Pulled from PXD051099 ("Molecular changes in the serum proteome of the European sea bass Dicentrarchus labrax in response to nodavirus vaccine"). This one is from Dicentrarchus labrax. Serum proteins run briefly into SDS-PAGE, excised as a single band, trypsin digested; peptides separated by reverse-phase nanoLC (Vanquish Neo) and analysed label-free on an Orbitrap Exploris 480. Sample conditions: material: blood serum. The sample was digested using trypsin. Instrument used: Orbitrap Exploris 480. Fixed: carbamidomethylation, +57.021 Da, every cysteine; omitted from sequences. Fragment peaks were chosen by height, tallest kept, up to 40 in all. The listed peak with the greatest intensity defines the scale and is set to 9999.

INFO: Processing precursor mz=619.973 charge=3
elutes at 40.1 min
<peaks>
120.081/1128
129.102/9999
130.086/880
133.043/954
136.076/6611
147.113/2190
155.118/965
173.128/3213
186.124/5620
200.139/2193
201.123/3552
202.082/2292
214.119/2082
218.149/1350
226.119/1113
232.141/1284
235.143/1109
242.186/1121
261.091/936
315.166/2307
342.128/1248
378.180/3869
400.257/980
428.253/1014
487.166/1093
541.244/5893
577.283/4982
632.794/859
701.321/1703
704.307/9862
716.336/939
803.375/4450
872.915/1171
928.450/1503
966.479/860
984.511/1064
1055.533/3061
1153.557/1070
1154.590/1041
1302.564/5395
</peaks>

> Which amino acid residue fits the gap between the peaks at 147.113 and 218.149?
Gap: 71.036 | Match: alanine (A) | Residue mass: 71.037

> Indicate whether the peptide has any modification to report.
No, none.

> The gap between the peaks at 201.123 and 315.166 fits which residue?
Gap of 114.043 observed, consistent with residue mass 114.043 for asparagine (N).

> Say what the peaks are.
129.102 -> y1-H2O; 704.307 -> y5; 136.076 -> imm(Y); 541.244 -> y4; 1302.564 -> y11; 803.375 -> y6; 378.180 -> y3; 201.123 -> b2; 173.128 -> a2; 1055.533 -> b10; 315.166 -> b3; 202.082 -> int SN; 200.139 -> y2-H2O; 147.113 -> y1; 218.149 -> y2; 342.128 -> int PED; 872.915 -> y15^2; 242.186 -> int LK; 487.166 -> int YYC; 428.253 -> b4; 400.257 -> a4; 133.043 -> imm(C(cam)); 130.086 -> y1-NH3

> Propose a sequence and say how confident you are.
LSNLKPEDSAVYYCAK 99%

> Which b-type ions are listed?
b2, b3, b4 and b10.

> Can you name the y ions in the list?
y1, y2, y3, y4, y5, y6, y11 and y15.

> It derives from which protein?
Ig-like domain-containing protein (A0A8P4K7P1), residues 103 to 118; it is shared, with other genes numbering 1.

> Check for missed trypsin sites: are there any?
Zero missed sites.